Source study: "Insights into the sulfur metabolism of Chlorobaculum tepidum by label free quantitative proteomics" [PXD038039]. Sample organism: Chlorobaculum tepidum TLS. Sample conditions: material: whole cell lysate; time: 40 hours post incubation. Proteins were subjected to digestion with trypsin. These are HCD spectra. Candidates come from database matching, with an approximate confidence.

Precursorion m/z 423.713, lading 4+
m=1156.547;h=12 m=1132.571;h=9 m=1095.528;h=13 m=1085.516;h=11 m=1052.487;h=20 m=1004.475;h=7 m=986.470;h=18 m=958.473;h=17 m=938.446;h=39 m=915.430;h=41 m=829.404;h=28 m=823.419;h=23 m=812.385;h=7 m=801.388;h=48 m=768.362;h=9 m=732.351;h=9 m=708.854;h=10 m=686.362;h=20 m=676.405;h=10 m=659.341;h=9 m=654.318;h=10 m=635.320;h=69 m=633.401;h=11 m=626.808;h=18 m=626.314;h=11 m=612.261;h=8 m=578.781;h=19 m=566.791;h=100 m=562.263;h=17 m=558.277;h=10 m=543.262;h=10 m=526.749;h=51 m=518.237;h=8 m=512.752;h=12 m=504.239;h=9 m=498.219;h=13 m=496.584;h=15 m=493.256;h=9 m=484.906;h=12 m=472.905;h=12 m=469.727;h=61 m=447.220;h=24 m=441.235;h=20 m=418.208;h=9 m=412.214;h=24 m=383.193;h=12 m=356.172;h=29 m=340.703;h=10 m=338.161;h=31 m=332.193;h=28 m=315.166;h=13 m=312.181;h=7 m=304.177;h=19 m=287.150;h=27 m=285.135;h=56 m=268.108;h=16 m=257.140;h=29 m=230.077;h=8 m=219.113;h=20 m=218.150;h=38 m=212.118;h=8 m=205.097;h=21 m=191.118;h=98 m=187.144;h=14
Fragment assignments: y2 (218.150), y3 (332.193), y4 (447.220), y7 (732.351), y8 (829.404), y9(2+) (493.256), y10 (1132.571), y10(2+) (566.791), y11(2+) (635.320), y12(2+) (708.854), y12(3+) (472.905), y13(3+) (496.584), b2 (205.097), y3-NH3 (315.166), y8-NH3 (812.385), y10-NH3(2+) (558.277), y11-H2O(2+) (626.314), y11-NH3(2+) (626.808), internal AFH (356.172), internal PGLD (383.193), internal HFR (441.235), internal PGLDD (498.219), internal PGLDDN (612.261)
Proposed peptide: GFAFHFRPGLDDNAK
Confidence: almost certain, 99%
Modifications: none; Molecular formula: C78H110N22O21; Backbone bonds with an ion: 10 of 14; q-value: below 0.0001; Protein match: Protoporphyrinogen oxidase, putative (CT1898, Q8KB91); Taxon: Chlorobaculum tepidum; Precursor neutral mass: 1690.823 Da; Order taken from the database: G1-F2, G9-D11, A14-K15